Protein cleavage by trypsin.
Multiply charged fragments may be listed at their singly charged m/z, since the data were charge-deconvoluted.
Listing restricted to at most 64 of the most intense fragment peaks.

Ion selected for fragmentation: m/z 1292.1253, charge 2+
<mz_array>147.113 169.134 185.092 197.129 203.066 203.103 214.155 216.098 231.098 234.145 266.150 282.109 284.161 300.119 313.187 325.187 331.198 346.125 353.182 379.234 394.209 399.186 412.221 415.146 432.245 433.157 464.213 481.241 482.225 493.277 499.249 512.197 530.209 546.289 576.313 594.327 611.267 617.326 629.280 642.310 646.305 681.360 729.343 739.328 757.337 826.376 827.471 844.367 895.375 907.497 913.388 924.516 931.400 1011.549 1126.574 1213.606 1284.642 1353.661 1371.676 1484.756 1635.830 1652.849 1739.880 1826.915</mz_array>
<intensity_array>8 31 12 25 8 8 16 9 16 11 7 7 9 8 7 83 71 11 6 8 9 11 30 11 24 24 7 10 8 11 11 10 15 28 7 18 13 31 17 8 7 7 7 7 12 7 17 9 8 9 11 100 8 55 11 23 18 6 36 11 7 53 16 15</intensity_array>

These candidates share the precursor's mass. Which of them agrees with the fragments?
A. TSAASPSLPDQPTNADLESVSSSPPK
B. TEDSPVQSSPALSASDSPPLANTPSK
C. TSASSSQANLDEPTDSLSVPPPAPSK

Answer B: TEDSPVQSSPALSASDSPPLANTPSK. Matched b and y ions by option: 1 for A, 24 for B and 3 for C.

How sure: very high, 99%
Labelled peaks: 147.113 y1, 234.145 y2, 331.198 y3, 432.245 y4, 546.289 y5, 617.326 y6, 924.516 y9, 1011.549 y10, 1126.574 y11, 1213.606 y12, 1284.642 y13, 1371.676 y14, 1484.756 y15, 1652.849 y17, 1739.880 y18, 1826.915 y19, 231.098 b2, 346.125 b3, 433.157 b4, 530.209 b5, 629.280 b6, 757.337 b7, 844.367 b8, 931.400 b9, 313.187 y3-H2O, 907.497 y9-NH3, 1353.661 y14-H2O, 1635.830 y17-NH3, 415.146 b4-H2O, 512.197 b5-H2O, 611.267 b6-H2O, 739.328 b7-H2O, 913.388 b9-H2O, 203.103 a2, 729.343 a7, 169.134 int. PV-CO, 185.092 int. SP, 197.129 int. PV, 203.066 int. DS, 216.098 int. QS, 266.150 int. SPV-H2O, 282.109 int. DSP-H2O, 284.161 int. SPV, 300.119 int. DSP, 325.187 int. PVQ, 379.234 int. PPLA, 399.186 int. DSPV, 412.221 int. SPVQ, 493.277 int. PPLAN, 499.249 int. PVQSS, 594.327 int. PPLANT